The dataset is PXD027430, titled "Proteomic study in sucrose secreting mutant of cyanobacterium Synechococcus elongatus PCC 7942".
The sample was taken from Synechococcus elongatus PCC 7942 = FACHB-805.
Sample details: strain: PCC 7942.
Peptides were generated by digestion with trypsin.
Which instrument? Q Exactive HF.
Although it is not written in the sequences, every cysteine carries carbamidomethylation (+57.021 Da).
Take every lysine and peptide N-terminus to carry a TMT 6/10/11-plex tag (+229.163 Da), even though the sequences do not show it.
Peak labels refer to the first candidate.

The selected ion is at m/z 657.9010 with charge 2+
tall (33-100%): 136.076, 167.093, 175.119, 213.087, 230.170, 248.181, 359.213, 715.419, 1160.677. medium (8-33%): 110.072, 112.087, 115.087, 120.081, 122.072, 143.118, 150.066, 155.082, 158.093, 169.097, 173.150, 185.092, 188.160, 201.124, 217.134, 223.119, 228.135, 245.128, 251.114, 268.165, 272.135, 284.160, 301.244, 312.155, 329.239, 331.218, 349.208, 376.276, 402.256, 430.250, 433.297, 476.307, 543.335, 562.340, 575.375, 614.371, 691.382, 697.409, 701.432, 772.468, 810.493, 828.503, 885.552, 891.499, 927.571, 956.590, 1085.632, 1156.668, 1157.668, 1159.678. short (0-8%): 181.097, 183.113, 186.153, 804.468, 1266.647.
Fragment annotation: 175.119 [y1], 701.432 [y6], 772.468 [y7], 885.552 [y8], 956.590 [y9], 359.213 [b1], 430.250 [b2], 543.335 [b3], 614.371 [b4], 715.419 [b5], 828.503 [b6], 927.571 [b7], 158.093 [y1-NH3], 272.135 [y2-NH3], 697.409 [b5-H2O], 810.493 [b6-H2O], 331.218 [a1], 402.256 [a2], 112.087 [imm. R-NH3], 230.170 [tag ion]
Ranking:
* EALATLVVNR (99%)
Molecular formula: C55[13C]4H104N15[15N]O17
Monoisotopic mass: 1313.7870 Da
Precursor mass error: +0.3 ppm
Bond coverage: 8 of 9
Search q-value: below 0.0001